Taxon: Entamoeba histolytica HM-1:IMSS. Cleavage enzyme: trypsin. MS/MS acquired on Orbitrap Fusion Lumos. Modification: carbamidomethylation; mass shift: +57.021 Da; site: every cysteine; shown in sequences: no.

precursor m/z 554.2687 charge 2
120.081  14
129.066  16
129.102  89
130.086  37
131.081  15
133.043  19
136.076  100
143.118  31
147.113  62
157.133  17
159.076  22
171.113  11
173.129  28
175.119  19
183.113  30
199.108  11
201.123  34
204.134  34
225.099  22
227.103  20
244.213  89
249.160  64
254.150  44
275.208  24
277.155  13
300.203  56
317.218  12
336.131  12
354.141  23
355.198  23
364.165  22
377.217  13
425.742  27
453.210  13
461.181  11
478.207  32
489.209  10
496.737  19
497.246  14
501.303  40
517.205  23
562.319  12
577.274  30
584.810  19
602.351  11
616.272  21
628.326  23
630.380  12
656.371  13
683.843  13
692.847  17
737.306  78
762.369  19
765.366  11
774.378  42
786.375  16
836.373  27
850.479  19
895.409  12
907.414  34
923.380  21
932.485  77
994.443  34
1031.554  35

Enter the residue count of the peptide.
A total of 10 residues.

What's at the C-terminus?
Lysine, written K.

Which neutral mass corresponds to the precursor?
1106.523 Da. Working: subtract the proton mass 1.00728 from the m/z, then multiply by 2.

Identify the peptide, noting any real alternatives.
LSAVCVNCGK (confident)

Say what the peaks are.
y1 +K = 147.113; y2 +G = 204.134; y3 +C = 364.165; y4 +N = 478.207; y5 +V = 577.274; y6 +C = 737.306; y7 +V = 836.373; y8 +A = 907.414; y9 +S = 994.443; b2 +LS = 201.123; y1-18 = 129.102; y1-17 = 130.086; y4-17 = 461.181; y9-17^2 = 489.209; b2-18 = 183.113; b3-18 = 254.150; a2 = 173.129; immonium C(cam) = 133.043
Looks chimeric with: IYESHVGICTPEKK (3+), giving y2 = 275.208; b2 = 277.155; y4 = 501.303; y5 = 602.351; b7 = 786.375; y8 = 932.485; y9 = 1031.554